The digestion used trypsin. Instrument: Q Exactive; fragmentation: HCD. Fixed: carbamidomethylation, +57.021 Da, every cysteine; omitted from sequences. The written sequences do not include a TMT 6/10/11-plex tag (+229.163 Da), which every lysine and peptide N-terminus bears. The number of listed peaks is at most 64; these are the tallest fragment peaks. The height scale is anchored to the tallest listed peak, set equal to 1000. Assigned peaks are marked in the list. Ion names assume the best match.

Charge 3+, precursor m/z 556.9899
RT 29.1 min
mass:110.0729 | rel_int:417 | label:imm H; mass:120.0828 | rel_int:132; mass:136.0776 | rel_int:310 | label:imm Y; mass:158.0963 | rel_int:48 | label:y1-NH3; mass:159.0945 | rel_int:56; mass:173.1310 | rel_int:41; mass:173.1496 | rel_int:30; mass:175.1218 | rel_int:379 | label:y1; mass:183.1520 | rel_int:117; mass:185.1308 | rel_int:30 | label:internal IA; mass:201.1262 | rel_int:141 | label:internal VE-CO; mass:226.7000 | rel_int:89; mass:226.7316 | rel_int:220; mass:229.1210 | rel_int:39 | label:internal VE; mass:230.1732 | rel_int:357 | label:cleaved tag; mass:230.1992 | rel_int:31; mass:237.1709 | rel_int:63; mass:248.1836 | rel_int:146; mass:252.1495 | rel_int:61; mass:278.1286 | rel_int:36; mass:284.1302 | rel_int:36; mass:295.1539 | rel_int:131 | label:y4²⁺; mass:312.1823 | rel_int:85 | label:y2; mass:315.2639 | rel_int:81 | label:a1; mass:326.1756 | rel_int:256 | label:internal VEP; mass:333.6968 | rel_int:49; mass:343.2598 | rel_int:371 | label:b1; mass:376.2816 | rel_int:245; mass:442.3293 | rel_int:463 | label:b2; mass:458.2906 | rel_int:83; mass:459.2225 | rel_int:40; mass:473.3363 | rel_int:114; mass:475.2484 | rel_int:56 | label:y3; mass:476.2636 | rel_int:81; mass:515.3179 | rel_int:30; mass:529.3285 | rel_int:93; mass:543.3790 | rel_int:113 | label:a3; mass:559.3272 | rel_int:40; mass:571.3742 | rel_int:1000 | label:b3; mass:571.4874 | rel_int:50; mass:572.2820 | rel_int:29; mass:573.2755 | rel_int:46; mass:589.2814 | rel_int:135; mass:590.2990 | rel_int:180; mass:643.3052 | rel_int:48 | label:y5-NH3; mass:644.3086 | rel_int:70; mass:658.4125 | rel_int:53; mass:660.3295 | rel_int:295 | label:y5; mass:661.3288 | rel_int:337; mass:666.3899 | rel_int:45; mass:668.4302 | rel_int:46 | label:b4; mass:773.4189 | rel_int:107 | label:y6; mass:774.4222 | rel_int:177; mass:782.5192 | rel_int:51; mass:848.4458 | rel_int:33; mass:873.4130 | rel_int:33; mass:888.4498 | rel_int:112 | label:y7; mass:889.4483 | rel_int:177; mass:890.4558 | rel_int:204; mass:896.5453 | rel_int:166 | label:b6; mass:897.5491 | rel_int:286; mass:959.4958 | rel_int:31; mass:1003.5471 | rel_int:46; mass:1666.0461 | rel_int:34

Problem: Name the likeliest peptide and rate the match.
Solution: LVEPLDIANYHR
Estimated confidence: secure

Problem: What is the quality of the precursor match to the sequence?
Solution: Calculation gives m/z 556.9805, hence an error of +16.8 ppm.

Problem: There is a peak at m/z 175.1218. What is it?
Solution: m/z 175.1218 is assigned as y1, that is, the last residue (R), charge 1+.

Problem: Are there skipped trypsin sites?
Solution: No missed sites.

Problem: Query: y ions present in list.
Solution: y1, y2, y3, y4, y5, y6 and y7.